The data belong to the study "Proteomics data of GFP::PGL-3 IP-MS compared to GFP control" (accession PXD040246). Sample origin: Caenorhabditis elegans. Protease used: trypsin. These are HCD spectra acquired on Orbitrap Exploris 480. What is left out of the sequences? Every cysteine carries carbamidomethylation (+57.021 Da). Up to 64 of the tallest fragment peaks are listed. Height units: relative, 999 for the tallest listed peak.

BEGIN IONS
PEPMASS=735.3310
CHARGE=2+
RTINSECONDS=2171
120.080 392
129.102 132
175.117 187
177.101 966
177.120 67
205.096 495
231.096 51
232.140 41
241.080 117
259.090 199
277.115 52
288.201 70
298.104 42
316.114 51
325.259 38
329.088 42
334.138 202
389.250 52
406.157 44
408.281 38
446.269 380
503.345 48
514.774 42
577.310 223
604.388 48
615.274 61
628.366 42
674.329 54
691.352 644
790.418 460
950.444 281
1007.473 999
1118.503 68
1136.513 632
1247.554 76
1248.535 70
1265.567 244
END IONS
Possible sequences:
  GFEEGCVNMGTIR, 99%
Elemental formula: C60H96N18O21S2
Calculated monoisotopic mass: 1468.6439 Da
Precursor mass error: +2.4 ppm
Explained intensity: 92%
From protein: RRM domain-containing protein (cfim-2, C1P629)
Organism: Caenorhabditis elegans
Observed mass: 1468.647 Da
Order not shown by the fragments: G1-F2
What each peak is: imm F 120.080, y1+ 175.117, a2+ 177.101, b2+ 205.096, EE-CO internal 231.096, EE-H2O internal 241.080, EE internal 259.090, FE internal 277.115, y2+ 288.201, EEG-H2O internal 298.104, EEG internal 316.114, b3+ 334.138, y3+ 389.250, FEE internal 406.157, y4+ 446.269, y5+ 577.310, y6-NH3+ 674.329, y6+ 691.352, y7+ 790.418, y8+ 950.444, y9+ 1007.473, y10-H2O+ 1118.503, y10+ 1136.513, y11-H2O+ 1247.554, y11-NH3+ 1248.535, y11+ 1265.567